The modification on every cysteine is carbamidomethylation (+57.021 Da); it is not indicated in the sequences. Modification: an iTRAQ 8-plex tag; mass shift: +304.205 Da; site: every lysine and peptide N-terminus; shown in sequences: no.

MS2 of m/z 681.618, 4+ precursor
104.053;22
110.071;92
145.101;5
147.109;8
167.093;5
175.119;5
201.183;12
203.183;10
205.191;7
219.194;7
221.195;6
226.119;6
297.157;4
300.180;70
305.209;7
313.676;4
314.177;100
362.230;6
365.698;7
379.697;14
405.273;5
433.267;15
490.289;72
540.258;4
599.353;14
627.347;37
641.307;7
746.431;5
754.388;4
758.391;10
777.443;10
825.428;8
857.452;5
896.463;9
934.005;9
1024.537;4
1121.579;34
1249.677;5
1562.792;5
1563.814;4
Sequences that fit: {"GAGHMVPTDKPQAALTMFSR": "high"}
PTMs: only the fixed ones; Elemental formula: C105[13C]14H195N33[15N]2O33S2; Intensity explained: 77%; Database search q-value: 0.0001; Observed mass: 2722.443 Da; Residues the ladder does not order: P7-D9, M17-S19
Fragment ions: M immonium at 104.05, H immonium at 110.07, y1 at 175.12, int(PQ) at 226.12, int(PQA) at 297.16, whole tag at 305.21, b4 2+ at 314.18, b1 at 362.23, b5 2+ at 379.70, a2 at 405.27, b2 at 433.27, b3 at 490.29, y4 at 540.26, a4 at 599.35, b4 at 627.35, y5 at 641.31, int(PTDK) at 746.43, y6 at 754.39, b5 at 758.39, y11 2+ at 777.44, y7 at 825.43, b6 at 857.45, y8 at 896.46, y14 2+ at 934.01, y9 at 1024.54, y10 at 1121.58

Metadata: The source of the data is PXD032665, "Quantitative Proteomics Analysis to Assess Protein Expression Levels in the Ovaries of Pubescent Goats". The sample derives from Capra hircus. Sample conditions: strain: Anhui white goat; material: ovary; itraq mix: prepubertal and pubertal ovaries. Proteolysis was carried out with trypsin. Data acquired on Q Exactive HF.